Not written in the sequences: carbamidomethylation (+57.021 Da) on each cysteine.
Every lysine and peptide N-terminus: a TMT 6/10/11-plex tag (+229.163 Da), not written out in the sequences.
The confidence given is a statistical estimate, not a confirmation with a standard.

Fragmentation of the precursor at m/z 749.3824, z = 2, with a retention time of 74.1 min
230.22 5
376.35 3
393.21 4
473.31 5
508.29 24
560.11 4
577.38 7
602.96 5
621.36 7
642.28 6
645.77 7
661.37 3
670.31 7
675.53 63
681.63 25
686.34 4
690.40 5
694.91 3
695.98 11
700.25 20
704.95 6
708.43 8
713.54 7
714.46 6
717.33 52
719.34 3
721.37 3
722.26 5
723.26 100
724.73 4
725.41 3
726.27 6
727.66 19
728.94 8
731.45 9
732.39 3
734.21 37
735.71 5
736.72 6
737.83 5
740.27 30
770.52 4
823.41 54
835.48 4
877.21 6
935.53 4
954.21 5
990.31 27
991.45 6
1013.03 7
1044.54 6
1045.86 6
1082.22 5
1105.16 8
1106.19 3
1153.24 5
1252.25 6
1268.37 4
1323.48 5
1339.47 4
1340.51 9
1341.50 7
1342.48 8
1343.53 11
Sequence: YDLSDMQAVAR (high)
Mods: only the fixed ones
Formula: C61[13C]4H105N16[15N]O21S
Explained intensity: 26%
Bonds covered: 5 of 10
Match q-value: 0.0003
Species: Homo sapiens
Residues whose order the peaks leave open: M6-R11
Interpreted peaks: {"675.53": "y6", "393.21": "b1", "508.29": "b2", "621.36": "b3", "708.43": "b4", "823.41": "b5", "690.40": "b4-H2O", "740.27": "precursor-H2O²⁺"}

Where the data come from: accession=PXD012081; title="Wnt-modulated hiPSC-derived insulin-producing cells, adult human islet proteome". Taxonomy: Homo sapiens. The sample: run type: fraction series; material: hiPSC-derived pancreatic endocrine cells and adult pancreatic islets (mixed in TMT pool); extract: basic pH reversed-phase peptide fraction. Proteins were cut into peptides with trypsin. Instrument: Orbitrap Fusion, CID. Low-resolution MS/MS; allow 0.5 m/z on fragment masses.